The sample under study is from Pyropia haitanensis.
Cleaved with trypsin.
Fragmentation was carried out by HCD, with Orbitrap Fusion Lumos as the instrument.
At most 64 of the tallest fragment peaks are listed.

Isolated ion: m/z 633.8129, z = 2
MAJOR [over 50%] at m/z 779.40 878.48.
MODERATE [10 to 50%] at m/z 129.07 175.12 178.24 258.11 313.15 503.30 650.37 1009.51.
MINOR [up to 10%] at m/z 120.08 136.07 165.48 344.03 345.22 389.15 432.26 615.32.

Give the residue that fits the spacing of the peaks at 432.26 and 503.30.
Here the gap is 71.04, a match for alanine (A) with its residue mass of 71.04.

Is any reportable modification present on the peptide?
Negative.

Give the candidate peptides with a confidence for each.
AGEMVEFASGLR (99%)

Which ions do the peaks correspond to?
120.08 Imm-F, 129.07 b2+, 175.12 y1+, 258.11 b3+, 389.15 b4+, 432.26 y4+, 503.30 y5+, 650.37 y6+, 779.40 y7+, 878.48 y8+, 1009.51 y9+

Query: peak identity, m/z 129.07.
m/z 129.07 is b2+: the first 2 residues (AG), charge 1+.